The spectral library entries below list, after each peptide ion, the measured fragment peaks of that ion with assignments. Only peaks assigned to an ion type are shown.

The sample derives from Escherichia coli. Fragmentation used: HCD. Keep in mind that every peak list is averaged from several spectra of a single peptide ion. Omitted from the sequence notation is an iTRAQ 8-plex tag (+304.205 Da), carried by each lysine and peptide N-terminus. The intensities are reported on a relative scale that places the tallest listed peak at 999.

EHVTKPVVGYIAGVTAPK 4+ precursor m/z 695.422
110.07 104 immonium H
129.10 116 VG-CO internal
136.08 231 immonium Y
157.10 48 VG internal
169.13 73 PV-CO internal
197.13 48 PV internal
240.14 91 GVT-H2O internal
258.15 44 GVT internal
274.69 482 y2²⁺
286.16 82 b2²⁺
305.21 111 cleaved tag
335.70 38 b3²⁺
401.92 102 b5³⁺
434.26 216 b1
451.32 338 y1
467.29 91 b7³⁺
500.32 75 b8³⁺
519.32 244 b9³⁺
548.37 999 y2
571.32 97 b2
573.68 183 b10³⁺
602.37 358 b5²⁺
611.37 54 b11³⁺
619.41 104 y3
635.05 38 b12³⁺
670.39 64 b3
700.43 112 b7²⁺
720.46 132 y4
749.97 115 b8²⁺
778.48 247 b9²⁺
860.01 350 b10²⁺
876.55 42 y6
916.55 115 b11²⁺
952.07 70 b12²⁺
980.58 132 b13²⁺
Probability: 0.99